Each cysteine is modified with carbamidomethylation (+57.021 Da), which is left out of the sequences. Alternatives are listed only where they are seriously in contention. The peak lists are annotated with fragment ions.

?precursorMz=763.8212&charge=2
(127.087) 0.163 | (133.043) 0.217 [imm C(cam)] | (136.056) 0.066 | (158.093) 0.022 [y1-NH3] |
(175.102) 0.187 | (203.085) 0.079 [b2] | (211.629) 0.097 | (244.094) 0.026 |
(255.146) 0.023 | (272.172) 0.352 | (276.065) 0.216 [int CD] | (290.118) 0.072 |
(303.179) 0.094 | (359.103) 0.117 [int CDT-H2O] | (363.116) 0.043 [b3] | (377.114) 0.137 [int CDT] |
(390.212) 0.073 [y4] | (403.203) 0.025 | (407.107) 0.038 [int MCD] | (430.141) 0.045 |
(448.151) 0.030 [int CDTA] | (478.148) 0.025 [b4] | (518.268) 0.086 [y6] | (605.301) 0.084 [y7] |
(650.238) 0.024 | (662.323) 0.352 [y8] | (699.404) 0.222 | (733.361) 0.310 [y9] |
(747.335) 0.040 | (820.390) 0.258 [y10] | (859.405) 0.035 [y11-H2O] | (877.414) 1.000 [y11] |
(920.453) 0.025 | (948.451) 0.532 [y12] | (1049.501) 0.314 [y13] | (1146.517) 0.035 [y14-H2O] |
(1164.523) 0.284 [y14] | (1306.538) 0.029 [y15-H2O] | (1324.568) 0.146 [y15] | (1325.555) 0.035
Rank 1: AMCDTAGSAGSGAGGTR
Estimated confidence: very strong, 99%
Calculated monoisotopic mass: 1525.6249 Da
Error: +1.9 ppm
Cleavages seen: 11 of 16
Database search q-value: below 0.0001
Source protein: 5-aminolevulinate synthase (hemA, Q57F39)
Order not fixed by the main ion series: A1-M2, G12-A13, G14-R17

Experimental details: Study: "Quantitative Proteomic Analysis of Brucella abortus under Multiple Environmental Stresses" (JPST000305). The sample was prepared from Brucella abortus. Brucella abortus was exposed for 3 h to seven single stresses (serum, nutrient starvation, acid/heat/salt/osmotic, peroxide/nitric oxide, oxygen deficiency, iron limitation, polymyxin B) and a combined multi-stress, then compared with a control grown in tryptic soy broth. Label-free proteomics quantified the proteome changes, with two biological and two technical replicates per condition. Sample details: strain: 104-M; material: cells. Digestion of the proteins employed trypsin. MS used: Q Exactive.